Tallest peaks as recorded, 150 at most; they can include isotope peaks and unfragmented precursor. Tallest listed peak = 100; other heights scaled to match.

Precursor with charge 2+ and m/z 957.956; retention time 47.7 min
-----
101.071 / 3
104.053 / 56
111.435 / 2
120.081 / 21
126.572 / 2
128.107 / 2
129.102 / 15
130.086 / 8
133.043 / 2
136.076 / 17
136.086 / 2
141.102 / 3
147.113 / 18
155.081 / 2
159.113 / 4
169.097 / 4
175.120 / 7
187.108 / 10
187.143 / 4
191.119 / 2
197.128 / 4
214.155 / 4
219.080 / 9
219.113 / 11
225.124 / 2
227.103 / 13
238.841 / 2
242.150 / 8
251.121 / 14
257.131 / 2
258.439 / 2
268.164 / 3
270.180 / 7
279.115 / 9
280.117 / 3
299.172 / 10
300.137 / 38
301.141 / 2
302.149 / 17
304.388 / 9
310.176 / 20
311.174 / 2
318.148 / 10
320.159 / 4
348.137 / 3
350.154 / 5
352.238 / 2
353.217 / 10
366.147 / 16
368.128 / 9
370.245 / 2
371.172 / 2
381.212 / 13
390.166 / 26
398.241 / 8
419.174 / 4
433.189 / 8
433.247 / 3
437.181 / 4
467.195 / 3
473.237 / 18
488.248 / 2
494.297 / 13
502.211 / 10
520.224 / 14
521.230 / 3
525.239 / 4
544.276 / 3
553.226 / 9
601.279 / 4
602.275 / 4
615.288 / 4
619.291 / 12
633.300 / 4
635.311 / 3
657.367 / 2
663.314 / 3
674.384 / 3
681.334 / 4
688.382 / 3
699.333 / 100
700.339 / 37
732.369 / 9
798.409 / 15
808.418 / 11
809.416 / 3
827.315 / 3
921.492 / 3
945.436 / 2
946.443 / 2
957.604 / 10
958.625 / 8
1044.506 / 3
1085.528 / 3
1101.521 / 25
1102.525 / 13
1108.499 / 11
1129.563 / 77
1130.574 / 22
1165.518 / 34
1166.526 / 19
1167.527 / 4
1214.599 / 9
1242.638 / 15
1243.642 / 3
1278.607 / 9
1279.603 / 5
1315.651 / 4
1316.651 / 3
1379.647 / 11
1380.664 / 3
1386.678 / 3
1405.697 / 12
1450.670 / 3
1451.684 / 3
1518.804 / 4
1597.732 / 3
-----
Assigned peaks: 699.333 is y5, 104.053 is imm. M, 300.137 is b3-H2O, 700.339 is y5+i, 1165.518 is y9, 390.166 is internal-PEY, 1101.521 is y9-CH4SO, 120.081 is imm. F, 310.176 is y2, 1166.526 is y9+i, 147.113 is y1, 473.237 is y3, 136.076 is imm. Y, 302.149 is internal-FAT-H2O, 366.147 is internal-SMF, 798.409 is y6, 129.102 is y1-H2O, 251.121 is internal-MF-CO, 227.103 is internal-PE, 1102.525 is y9-CH4SO+i, 619.291 is b6-H2O, 1108.499 is y8, 219.113 is internal-FA, 1379.647 is y11, 187.108 is b2, 318.148 is b3, 368.128 is internal-GYM[Oxidation], 553.226 is internal-PEYY, 219.080 is internal-SM, 732.369 is b7-H2O, 1214.599 is y10-CH4SO, 279.115 is internal-MF, 1278.607 is y10, 130.086 is y1-NH3, 350.154 is internal-MFA, 1279.603 is y10+i, 1315.651 is y11-CH4SO, 320.159 is internal-FAT, 159.113 is a2, 437.181 is internal-SMFA, 1167.527 is y9+2i, 197.128 is internal-VP, 169.097 is b2-H2O, 433.247 is internal-FATI, 1450.670 is y12, 1316.651 is y11-CH4SO+i, 467.195 is internal-GYM[Oxidation]V, 348.137 is internal-SMF-H2O, 1044.506 is y8-CH4SO, 1451.684 is y12+i, 280.117 is internal-MF+i, 945.436 is y7, 946.443 is y7+i, 301.141 is b3-H2O+i, 191.119 is internal-FA-CO
Putative IDs:
1. VSMFATIGYM[Oxidation]VPEYYK | secure
Formula: C90H131N17O25S2 | Calculated monoisotopic mass: 1913.8943 Da | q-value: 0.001 | From protein: Chlorophyll a-chlorophyll c2-peridinin-protein (acpPC, A0A2U8YM03) | Protein positions: 190-205 | Neutral mass: 1913.897 Da

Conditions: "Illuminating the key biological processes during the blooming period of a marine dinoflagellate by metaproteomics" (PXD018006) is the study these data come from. The biological material was derived from Prorocentrum donghaiense. The sample: material: cells (field phytoplankton); setting: coastal sea, dinoflagellate bloom area; extract: tryptic peptides, high-pH reversed-phase fraction. The proteins had been digested by trypsin. Recorded with HCD fragmentation (instrument: Q Exactive HF).